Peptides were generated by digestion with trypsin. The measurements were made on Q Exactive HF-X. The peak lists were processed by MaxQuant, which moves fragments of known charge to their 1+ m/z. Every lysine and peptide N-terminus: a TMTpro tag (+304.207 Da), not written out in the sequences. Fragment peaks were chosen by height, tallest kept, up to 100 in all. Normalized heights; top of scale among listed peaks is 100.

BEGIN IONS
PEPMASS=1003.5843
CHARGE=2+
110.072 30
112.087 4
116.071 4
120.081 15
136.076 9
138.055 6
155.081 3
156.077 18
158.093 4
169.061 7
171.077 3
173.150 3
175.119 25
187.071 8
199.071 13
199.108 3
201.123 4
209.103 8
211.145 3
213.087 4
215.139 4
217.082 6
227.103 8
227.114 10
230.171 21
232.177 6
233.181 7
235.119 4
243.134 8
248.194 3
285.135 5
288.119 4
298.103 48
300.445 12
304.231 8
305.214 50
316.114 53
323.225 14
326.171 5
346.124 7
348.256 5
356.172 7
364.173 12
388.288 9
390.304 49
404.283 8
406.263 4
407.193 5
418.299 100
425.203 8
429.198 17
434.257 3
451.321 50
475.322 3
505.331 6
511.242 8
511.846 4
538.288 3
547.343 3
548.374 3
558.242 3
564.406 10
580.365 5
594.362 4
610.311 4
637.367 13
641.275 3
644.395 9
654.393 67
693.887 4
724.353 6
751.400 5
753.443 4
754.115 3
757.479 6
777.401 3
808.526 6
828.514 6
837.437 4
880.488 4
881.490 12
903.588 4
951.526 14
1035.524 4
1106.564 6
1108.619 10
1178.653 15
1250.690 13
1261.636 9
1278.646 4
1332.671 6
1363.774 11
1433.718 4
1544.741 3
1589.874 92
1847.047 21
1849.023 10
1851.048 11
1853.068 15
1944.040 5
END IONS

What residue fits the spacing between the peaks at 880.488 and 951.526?
The gap is 71.038, which matches alanine (A), residue mass 71.037.

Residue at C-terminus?
Arginine (R).

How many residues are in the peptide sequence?
17 residues long.

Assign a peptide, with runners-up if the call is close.
LPELAAGVAPEPPLATR, probability 99%

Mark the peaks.
112.087 [immonium R-NH3], 158.093 [y1-NH3], 175.119 [y1], 305.214 [whole tag], 390.304 [a1], 418.299 [b1], 637.367 [y6-NH3], 644.395 [b3], 654.393 [y6], 757.479 [b4], 828.514 [b5], 880.488 [y8], 951.526 [y9], 1178.653 [y12]

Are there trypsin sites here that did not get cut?
No missed cleavages.